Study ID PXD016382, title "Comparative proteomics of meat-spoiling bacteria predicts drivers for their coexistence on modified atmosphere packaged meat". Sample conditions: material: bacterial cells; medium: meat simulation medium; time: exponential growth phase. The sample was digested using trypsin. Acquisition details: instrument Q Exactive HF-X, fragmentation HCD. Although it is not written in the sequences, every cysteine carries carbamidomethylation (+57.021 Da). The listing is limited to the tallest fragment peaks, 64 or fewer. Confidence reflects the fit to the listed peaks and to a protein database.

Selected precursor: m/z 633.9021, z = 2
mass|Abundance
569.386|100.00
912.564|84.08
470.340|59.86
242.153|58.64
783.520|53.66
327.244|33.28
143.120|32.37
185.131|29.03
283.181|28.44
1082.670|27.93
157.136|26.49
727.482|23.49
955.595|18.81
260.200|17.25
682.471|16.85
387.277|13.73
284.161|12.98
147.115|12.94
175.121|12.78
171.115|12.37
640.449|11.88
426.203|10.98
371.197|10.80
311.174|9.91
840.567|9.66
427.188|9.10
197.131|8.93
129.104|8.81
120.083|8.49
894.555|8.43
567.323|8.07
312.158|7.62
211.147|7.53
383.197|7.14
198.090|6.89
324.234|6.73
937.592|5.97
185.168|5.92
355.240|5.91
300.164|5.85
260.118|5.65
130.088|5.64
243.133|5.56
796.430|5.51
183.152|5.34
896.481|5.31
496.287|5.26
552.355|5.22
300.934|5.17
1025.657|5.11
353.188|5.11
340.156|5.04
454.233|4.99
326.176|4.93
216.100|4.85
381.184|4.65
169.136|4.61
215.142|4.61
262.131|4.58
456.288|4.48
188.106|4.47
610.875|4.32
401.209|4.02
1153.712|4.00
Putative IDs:
1) LAGIETIPAIIR (confident, 99%)
Modified residues: none; Chemical formula: C58H103N15O16; Error: +14.9 ppm; Backbone bonds with an ion: 8 of 11; Observed mass: 1265.790 Da
Fragment annotation: {"143.120": "int. GI-28", "157.136": "a2", "171.115": "int. GI", "175.121": "y1", "183.152": "int. IP-28", "185.131": "b2", "197.131": "int. TI-18", "211.147": "int. IP", "215.142": "int. TI", "242.153": "b3", "327.244": "a4", "355.240": "b4", "371.197": "int. AGIE", "401.209": "int. GIET", "552.355": "y5-17", "567.323": "b6-18", "569.386": "y5", "682.471": "y6", "783.520": "y7", "894.555": "y8-18", "912.564": "y8", "1025.657": "y9", "1082.670": "y10", "1153.712": "y11"}